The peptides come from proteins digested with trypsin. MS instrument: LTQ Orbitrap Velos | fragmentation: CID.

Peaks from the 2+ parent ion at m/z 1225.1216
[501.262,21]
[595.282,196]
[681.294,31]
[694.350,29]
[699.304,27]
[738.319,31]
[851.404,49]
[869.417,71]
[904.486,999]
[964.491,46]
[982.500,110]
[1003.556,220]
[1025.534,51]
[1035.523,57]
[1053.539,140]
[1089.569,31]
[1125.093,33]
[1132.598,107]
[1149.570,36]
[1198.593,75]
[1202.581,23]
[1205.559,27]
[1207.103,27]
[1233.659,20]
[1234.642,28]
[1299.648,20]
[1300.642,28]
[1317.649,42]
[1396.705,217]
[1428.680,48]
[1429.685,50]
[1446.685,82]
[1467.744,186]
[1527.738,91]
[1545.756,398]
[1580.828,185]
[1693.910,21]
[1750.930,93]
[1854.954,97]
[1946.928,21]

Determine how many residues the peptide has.
Length: 24 residues.

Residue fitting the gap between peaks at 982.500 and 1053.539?
The gap is 71.039, which matches alanine (A), residue mass 71.037.

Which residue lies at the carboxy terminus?
The residue is arginine (R).

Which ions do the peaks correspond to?
- y5, 595.28
- y6 +V, 694.35
- y8 +PL, 904.49
- y9 +V, 1003.56
- y10 +E, 1132.60
- y12 +YT, 1396.71
- y13 +A, 1467.74
- y14 +L, 1580.83
- y15 +I, 1693.91
- y16 +G, 1750.93
- y19(2+) +PMA, 1025.53
- y21(2+) +AG, 1089.57
- y22(2+) +A, 1125.09
- b10, 869.42
- b11 +L, 982.50
- b12 +A, 1053.54
- b14 +YT, 1317.65
- b15 +E, 1446.69
- b16 +V, 1545.76
- b19 +PLV, 1854.95
- b8-18, 681.29
- b9-18, 738.32
- b10-18, 851.40
- b11-18, 964.49
- b12-18, 1035.52
- b13-18, 1198.59
- b14-18, 1299.65
- b15-18, 1428.68
- b16-18, 1527.74
- b14-18 M+1, 1300.64
- b15-18 M+1, 1429.69

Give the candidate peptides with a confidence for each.
EAAAGPMAGILAYTEVPLVSADFR (0.99)

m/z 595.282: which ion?
What appears at m/z 595.282 is y5, namely the last 5 residues (SADFR), charge 1+.

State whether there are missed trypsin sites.
Count: 0.

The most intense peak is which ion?
The peak at m/z 904.486 is y8: the last 8 residues (PLVSADFR), charge 1+.

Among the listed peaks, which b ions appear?
b10, b11, b12, b14, b15, b16 and b19.